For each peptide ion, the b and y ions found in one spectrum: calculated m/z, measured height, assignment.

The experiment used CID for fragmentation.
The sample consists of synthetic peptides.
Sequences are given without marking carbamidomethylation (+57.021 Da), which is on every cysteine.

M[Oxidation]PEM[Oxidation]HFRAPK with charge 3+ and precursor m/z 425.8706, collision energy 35
147.11	1	y1+
158.10	1	y3++
236.16	2	y4++
244.17	2	y2+
245.10	5	b2+
309.69	4	y5++
329.62	3	b5++
374.14	13	b3+
378.22	9	y6++
451.74	20	y7++
471.30	2	y4+
481.20	2	b7++
516.26	38	y8++
516.72	38	b8++
521.17	2	b4+
564.78	100	y9++
565.25	100	b9++
618.37	2	y5+
658.23	1	b5+
755.43	1	y6+
805.30	1	b6+
902.47	1	y7+
961.40	1	b7+
1032.44	1	b8+

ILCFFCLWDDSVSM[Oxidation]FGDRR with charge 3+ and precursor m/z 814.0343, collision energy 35
227.18	1	b2+
252.14	1	y4++
325.67	1	y5++
331.22	3	y2+
387.21	15	b3+
399.19	1	y6++
442.71	1	y7++
446.25	1	y3+
492.24	1	y8++
534.27	3	b4+
535.76	4	y9++
593.27	4	y10++
650.78	7	y11++
681.34	6	b5+
743.82	25	y12++
797.37	3	y6+
800.36	14	y13++
841.37	2	b6+
880.38	55	y14++
884.40	1	y7+
954.46	100	b7+
983.47	1	y8+
1070.50	2	y9+
1133.49	1	b18++
1140.54	2	b8+
1185.53	2	y10+
1255.56	1	b9+
1300.56	1	y11+
1370.59	1	b10+
1486.64	1	y12+
1790.76	1	b14+

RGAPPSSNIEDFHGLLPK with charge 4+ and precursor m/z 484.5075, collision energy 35
143.09	1	b3++
147.11	1	y1+
179.13	1	y3++
191.61	2	b4++
214.13	1	b2+
222.14	1	y6+++
240.14	4	b5++
244.17	4	y2+
264.18	1	y5++
271.17	1	y7+++
283.66	6	b6++
285.17	33	b3+
309.51	5	y8+++
327.17	1	b7++
332.71	3	y6++
352.52	1	y9+++
357.25	3	y3+
382.22	8	b4+
384.19	4	b8++
390.22	7	y10+++
406.24	100	y7++
428.23	6	y11+++
440.74	16	b9++
457.24	11	y12+++
463.76	16	y8++
470.22	3	b13+++
470.33	3	y4+
486.25	1	y13+++
489.23	1	b14+++
505.26	1	b10++
518.60	3	y14+++
527.36	8	y5+
528.28	55	y9++
562.77	1	b11++
566.30	4	b6+
574.63	1	y16+++
584.82	29	y10++
596.97	2	b17+++
636.30	1	b12++
641.84	35	y11++
653.34	3	b7+
664.41	2	y6+
685.36	9	y12++
728.88	6	y13++
767.38	3	b8+
777.40	1	y14++
789.89	1	b15++
811.48	1	y7+
846.43	1	b16++
861.45	1	y16++
880.46	1	b9+
926.51	1	y8+
1055.55	1	y9+
1168.64	1	y10+

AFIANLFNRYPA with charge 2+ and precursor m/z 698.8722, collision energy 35
219.11	4	b2+
332.20	1	b3+
350.17	10	y3+
403.23	6	b4+
506.27	10	y4+
524.29	29	b9++
589.82	9	y10++
605.82	42	b10++
620.32	13	y5+
630.36	10	b6+
654.35	35	b11++
767.38	21	y6+
777.43	2	b7+
880.47	4	y7+
891.47	1	b8+
994.51	8	y8+
1047.57	17	b9+
1065.55	9	y9+
1178.63	1	y10+
1210.64	100	b10+

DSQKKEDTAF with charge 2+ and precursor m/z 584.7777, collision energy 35
166.09	2	y1+
203.07	4	b2+
237.12	7	y2+
294.16	1	b5++
331.12	3	b3+
338.17	4	y3+
358.68	2	b6++
416.20	8	b7++
453.20	3	y4+
459.22	2	b4+
466.72	9	b8++
502.24	33	b9++
527.26	100	y9++
587.31	1	b5+
710.34	22	y6+
716.36	10	b6+
831.38	25	b7+
838.43	18	y7+
932.43	7	b8+
966.49	2	y8+
1003.47	5	b9+
1053.52	1	y9+

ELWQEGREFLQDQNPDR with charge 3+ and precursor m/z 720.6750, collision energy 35
243.13	4	b2+
251.12	1	y4++
290.15	2	y2+
315.15	14	y5++
372.67	7	y6++
387.20	78	y3+
429.21	6	b3+
436.70	22	y7++
450.22	1	b7++
493.24	18	y8++
501.24	83	y4+
514.74	5	b8++
557.27	7	b4+
566.77	9	y9++
588.28	25	b9++
629.30	50	y5+
631.29	13	y10++
644.82	40	b10++
686.31	15	b5+
708.85	72	b11++
709.34	95	y11++
737.86	80	y12++
743.34	2	b6+
744.33	90	y6+
766.36	42	b12++
802.38	65	y13++
866.41	64	y14++
872.39	100	y7+
899.44	5	b7+
935.94	2	b15++
985.47	30	y8+
1015.99	2	y16++
1028.48	10	b8+
1132.54	3	y9+
1175.55	15	b9+
1261.58	1	y10+
1288.63	17	b10+
1416.69	3	b11+
1417.68	3	y11+
1474.70	1	y12+
1531.72	2	b12+

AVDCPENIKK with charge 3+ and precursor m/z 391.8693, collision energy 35
147.11	1	y1+
171.11	12	b2+
251.67	1	y4++
286.14	1	b3+
364.72	2	y6++
444.73	8	y7++
446.17	1	b4+
502.25	100	y8++
502.33	100	y4+
514.25	1	b9++
543.22	1	b5+
551.78	6	y9++
631.38	1	y5+
672.27	1	b6+
728.43	2	y6+
786.31	1	b7+
888.46	1	y7+
899.39	1	b8+

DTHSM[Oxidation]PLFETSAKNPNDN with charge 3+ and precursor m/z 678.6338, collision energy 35
217.08	1	b2+
221.09	1	b4++
248.09	2	y2+
294.61	1	b5++
343.13	1	b6++
351.16	1	y6++
354.14	1	b3+
362.13	1	y3+
386.68	3	y7++
399.68	5	b7++
430.20	3	y8++
441.17	3	b4+
459.18	11	y4+
473.21	10	b8++
480.72	4	y9++
537.73	10	b9++
545.24	4	y10++
573.23	16	y5+
588.21	22	b5+
588.26	22	b10++
618.78	7	y11++
631.77	19	b11++
667.29	100	b12++
675.32	1	y12++
685.26	2	b6+
701.32	19	y6+
723.85	4	y13++
731.34	21	b13++
772.36	23	y7+
788.36	40	b14++
797.36	5	y14++
798.35	9	b7+
836.89	4	b15++
859.39	13	y8+
893.91	17	b16++
909.41	4	y16++
945.41	8	b8+
951.42	40	b17++
960.44	6	y9+
1074.46	5	b9+
1089.48	3	y10+
1175.50	1	b10+
1236.55	1	y11+
1262.54	1	b11+
1333.57	3	b12+
1349.63	1	y12+
1461.67	1	b13+